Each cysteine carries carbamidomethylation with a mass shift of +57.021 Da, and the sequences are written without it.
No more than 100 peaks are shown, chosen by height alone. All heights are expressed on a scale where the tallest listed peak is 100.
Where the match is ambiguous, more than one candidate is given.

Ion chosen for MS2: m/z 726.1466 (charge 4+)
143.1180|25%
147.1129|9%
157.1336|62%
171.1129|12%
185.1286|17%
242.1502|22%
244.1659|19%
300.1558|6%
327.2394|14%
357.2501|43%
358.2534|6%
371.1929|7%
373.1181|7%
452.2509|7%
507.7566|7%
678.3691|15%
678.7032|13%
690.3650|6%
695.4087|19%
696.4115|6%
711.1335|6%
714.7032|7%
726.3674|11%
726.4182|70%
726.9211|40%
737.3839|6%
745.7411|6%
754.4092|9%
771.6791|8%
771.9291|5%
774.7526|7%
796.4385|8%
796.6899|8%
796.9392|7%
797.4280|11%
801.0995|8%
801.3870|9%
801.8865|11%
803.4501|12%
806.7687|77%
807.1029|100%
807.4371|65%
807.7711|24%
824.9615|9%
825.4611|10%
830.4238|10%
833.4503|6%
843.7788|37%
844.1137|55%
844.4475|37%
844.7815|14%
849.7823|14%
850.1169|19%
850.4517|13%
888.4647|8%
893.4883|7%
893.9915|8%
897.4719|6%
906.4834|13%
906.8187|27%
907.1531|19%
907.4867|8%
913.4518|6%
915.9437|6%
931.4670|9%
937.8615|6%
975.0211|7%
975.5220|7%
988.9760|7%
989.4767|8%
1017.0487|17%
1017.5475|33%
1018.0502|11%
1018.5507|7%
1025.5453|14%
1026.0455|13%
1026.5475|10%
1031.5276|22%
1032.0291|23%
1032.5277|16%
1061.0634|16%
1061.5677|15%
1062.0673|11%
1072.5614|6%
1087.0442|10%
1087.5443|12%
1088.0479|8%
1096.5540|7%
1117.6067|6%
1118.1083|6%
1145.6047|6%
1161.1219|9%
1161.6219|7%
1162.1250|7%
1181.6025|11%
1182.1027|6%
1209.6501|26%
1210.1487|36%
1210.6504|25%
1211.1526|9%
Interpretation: AIGIEPSLATYHHIIRLFDQPGDPLK
Assignment confidence: 0.99
Modified residues: none | Elemental formula: C134H209N35O37 | Monoisotopic mass: 2900.5549 Da | Mass error: +0.8 ppm | Intensity explained: 53% | Cleavages seen: 14 of 25 | Protein: Small ribosomal subunit protein mS39 (PTCD3, Q96EY7) | Stretches of unproven order: A1-I2, H13-D19, Q20-D23, P24-L25
Annotation:
ion	m/z
y1	147.1129
y3	357.2501
y7	754.4092
y14 2+	824.9615
y15 2+	893.4883
y16 2+	975.0211
y17 2+	1025.5453
y18 2+	1061.0634
y19 2+	1117.6067
y20 2+	1161.1219
y21 2+	1209.6501
y21 3+	806.7687
y22 3+	849.7823
y24 3+	906.4834
b2	185.1286
b3	242.1502
y7-NH3	737.3839
a2	157.1336
int. IG-CO	143.1180
int. IG	171.1129
int. GIE	300.1558
y3 iso1	358.2534
y21 3+ iso1	807.1029
y21 3+ iso2	807.4371
y21 3+ iso3	807.7711
y14 2+ iso1	825.4611
y22 3+ iso1	850.1169
y22 3+ iso2	850.4517
y15 2+ iso1	893.9915
y24 3+ iso1	906.8187
y24 3+ iso2	907.1531
y24 3+ iso3	907.4867
y16 2+ iso1	975.5220
y17 2+ iso1	1026.0455
y17 2+ iso2	1026.5475
y18 2+ iso1	1061.5677
y18 2+ iso2	1062.0673
y19 2+ iso1	1118.1083
y20 2+ iso1	1161.6219
y20 2+ iso2	1162.1250
y21 2+ iso1	1210.1487
y21 2+ iso2	1210.6504
y21 2+ iso3	1211.1526

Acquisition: The study's record names Homo sapiens and Mus musculus. The study asks how the dioxygenase JMJD5 acts on its targets and identifies arginine hydroxylation of ISY1, which then inhibits PRMT6. These runs analyse ISY1 in the presence of wild-type or catalytically dead JMJD5, in triplicate, presumably to detect the JMJD5-dependent hydroxylation. The sample: genotype: JMJD5 catalytically dead mutant. The enzyme used for digestion was trypsin. The instrument in this experiment was Orbitrap Fusion Lumos; ions were fragmented by HCD.